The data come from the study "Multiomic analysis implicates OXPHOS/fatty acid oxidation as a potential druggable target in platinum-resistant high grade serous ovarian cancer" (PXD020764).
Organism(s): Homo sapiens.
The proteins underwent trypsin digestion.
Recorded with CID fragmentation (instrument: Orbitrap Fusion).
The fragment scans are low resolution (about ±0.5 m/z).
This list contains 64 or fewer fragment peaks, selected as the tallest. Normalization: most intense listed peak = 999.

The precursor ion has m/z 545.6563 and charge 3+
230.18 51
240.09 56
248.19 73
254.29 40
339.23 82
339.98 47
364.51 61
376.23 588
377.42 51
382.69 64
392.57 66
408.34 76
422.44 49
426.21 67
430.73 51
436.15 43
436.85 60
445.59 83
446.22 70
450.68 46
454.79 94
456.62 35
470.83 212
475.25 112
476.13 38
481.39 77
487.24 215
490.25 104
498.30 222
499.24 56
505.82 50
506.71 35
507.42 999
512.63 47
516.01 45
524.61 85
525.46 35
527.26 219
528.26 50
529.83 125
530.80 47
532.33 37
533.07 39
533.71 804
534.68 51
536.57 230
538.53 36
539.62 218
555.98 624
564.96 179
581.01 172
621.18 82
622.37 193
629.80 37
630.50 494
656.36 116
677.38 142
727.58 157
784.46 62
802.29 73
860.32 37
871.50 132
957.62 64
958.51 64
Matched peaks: 376.23: y1 +K[TMT6plex] | 507.42: y2 +M | 677.38: y3 +K[Acetyl] | 339.23: y3^2+ | 382.69: y4^2+ +S | 454.79: y6^2+ +GS | 656.36: b4 | 727.58: b5 +A | 784.46: b6 +G | 871.50: b7 +S | 564.96: b9^2+ +SK[Acetyl] | 630.50: b10^2+ +M | 470.83: b8-H2O^2+ | 555.98: b9-H2O^2+ | 490.25: y7^2+ or y2-NH3 | 539.62: precursor-H2O^3+ | 377.42: y1 M+1
Best match: [TMT6plex]-VDVIAGSSK[Acetyl]MK[TMT6plex], 99%
Mods: a TMT 6/10/11-plex tag on the N-terminus, acetylation on K9 and a TMT 6/10/11-plex tag on K11
Precursor error: -0.5 ppm
Share of listed intensity explained: 50%
Bonds covered: 7 of 10
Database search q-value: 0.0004
Source protein: Bromodomain-containing protein 4 (BRD4, O60885)
Precursor neutral mass: 1633.947 Da
Order taken from the database: V1-I4